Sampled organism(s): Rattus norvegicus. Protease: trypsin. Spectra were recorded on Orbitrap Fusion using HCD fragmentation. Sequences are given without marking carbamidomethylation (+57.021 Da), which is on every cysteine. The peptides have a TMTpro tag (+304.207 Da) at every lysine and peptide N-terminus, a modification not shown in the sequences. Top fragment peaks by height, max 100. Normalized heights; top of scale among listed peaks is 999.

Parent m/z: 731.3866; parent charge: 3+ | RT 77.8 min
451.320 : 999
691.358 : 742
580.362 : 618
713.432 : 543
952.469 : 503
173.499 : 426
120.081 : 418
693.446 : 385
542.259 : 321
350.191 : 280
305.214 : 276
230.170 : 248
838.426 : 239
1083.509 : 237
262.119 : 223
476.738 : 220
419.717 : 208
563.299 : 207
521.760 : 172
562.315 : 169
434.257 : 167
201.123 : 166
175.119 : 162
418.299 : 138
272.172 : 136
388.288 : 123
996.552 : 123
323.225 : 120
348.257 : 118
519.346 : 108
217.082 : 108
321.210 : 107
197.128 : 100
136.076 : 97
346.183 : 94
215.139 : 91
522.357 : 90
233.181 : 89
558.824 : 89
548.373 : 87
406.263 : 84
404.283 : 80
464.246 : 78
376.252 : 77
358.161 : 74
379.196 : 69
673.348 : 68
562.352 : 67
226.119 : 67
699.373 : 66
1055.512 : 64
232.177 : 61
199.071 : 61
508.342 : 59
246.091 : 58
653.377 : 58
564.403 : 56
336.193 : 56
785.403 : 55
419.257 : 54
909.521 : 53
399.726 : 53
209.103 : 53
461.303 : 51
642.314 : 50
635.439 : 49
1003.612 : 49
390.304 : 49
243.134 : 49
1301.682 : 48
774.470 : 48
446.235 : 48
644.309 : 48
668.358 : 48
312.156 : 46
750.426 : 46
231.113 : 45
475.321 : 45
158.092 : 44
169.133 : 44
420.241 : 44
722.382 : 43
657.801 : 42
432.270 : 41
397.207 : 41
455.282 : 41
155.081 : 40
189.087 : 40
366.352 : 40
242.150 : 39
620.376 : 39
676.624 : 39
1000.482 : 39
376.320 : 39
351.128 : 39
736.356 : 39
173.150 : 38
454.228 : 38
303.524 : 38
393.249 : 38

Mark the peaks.
| m/z | ion |
|---|---|
| 451.320 | y_1 +K |
| 580.362 | y_2 +E |
| 693.446 | y_3 +L |
| 909.521 | y_5 +SE |
| 996.552 | y_6 +S |
| 434.257 | b_1 +E |
| 563.299 | b_2 +E |
| 691.358 | b_3 +Q |
| 838.426 | b_4 +F |
| 952.469 | b_5 +N |
| 1083.509 | b_6 +M |
| 562.352 | y_2-H2O |
| 673.348 | b_3-H2O |
| 406.263 | a_1 |
| 1055.512 | a_6 |
| 120.081 | Imm-F |
| 305.214 | whole tag |

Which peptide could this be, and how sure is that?
1. EEQFNMLSSELEK, 99%

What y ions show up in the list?
y1, y2, y3, y5 and y6.

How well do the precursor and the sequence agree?
A theoretical m/z of 731.3849 puts the error at +2.4 ppm.

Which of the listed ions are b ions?
b1, b2, b3, b4, b5 and b6.